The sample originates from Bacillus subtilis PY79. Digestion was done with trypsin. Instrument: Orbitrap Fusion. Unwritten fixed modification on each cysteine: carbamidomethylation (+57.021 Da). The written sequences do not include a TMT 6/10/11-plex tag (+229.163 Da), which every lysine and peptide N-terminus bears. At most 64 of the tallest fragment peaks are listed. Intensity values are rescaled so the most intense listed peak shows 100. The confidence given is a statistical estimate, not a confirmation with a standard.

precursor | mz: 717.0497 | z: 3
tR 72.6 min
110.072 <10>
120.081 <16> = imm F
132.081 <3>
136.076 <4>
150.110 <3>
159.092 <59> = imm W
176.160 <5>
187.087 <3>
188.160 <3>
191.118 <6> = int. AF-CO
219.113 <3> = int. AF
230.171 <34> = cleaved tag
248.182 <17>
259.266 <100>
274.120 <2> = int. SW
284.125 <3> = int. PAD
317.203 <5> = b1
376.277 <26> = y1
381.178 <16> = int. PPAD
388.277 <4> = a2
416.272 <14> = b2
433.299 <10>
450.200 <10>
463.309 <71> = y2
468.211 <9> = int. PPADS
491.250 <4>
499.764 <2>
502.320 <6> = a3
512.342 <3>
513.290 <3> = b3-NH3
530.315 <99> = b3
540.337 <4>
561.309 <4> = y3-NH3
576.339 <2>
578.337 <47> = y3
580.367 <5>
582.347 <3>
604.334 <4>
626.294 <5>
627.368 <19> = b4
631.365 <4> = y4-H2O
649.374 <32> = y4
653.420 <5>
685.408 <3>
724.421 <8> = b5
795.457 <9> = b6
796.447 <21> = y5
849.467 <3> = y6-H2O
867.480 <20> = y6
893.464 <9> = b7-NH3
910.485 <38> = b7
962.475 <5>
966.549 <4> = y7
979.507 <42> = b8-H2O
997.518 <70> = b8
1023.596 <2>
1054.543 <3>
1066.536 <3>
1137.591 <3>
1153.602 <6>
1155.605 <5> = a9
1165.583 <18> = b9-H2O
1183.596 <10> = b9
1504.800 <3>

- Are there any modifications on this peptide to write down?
  Yes; deamidation on N14.

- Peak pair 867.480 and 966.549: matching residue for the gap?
  The gap equals 99.069 and corresponds to valine (V), which has a residue mass of 99.068.

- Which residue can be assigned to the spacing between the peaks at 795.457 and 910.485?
  Here the gap is 115.028, a match for aspartate (D) with its residue mass of 115.027.

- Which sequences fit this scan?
  SVNPPADSWVAFAN[Deamidated]SK, probability 99%